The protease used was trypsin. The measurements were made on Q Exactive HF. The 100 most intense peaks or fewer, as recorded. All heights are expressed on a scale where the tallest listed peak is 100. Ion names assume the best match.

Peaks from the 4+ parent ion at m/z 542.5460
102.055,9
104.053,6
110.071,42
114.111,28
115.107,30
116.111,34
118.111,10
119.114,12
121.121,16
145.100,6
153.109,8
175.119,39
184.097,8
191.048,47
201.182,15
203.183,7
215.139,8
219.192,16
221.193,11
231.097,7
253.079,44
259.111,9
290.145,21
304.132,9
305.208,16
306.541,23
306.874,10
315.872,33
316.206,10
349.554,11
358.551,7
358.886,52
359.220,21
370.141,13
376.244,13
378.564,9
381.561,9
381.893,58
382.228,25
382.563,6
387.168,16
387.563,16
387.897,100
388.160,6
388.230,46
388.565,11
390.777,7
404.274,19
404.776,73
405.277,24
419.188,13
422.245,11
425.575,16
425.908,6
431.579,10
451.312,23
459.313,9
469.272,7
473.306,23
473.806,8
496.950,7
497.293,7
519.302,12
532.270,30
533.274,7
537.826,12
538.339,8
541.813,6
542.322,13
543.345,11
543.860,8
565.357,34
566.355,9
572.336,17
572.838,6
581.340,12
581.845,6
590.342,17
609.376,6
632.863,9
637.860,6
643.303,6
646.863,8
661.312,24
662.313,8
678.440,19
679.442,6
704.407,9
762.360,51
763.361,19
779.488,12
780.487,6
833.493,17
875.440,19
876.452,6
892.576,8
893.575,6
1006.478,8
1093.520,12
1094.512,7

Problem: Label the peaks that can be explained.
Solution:
- imm. E, 102.055
- imm. M, 104.053
- imm. H, 110.071
- reporter, 114.111
- reporter, 115.107
- reporter, 116.111
- reporter, 118.111
- reporter, 119.114
- reporter, 121.121
- y1, 175.119
- internal LT, 215.139
- internal TE, 231.097
- y2, 290.145
- b3+++, 315.872
- b3+++ M+1, 316.206
- b4+++, 358.886
- b4+++ M+1, 359.220
- b1, 376.244
- b5+++, 387.897
- b5+++ M+1, 388.230
- b5+++ M+2, 388.565
- b2++, 404.776
- b2++ M+1, 405.277
- y3, 419.188
- b6+++, 431.579
- b7+++, 469.272
- b3++, 473.306
- b3++ M+1, 473.806
- y4, 532.270
- y4 M+1, 533.274
- b4++, 537.826
- b5-H2O++, 572.336
- b5-H2O++ M+1, 572.838
- b5++, 581.340
- b5++ M+1, 581.845
- b6-H2O++, 637.860
- y5-H2O, 643.303
- b6++, 646.863
- y5, 661.312
- y5 M+1, 662.313
- y6, 762.360
- y6 M+1, 763.361
- y7, 875.440
- y7 M+1, 876.452
- y8, 1006.478
- y9, 1093.520

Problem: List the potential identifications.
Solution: (+304.21)-AK(+304.21)HESMLTELEDR, 99%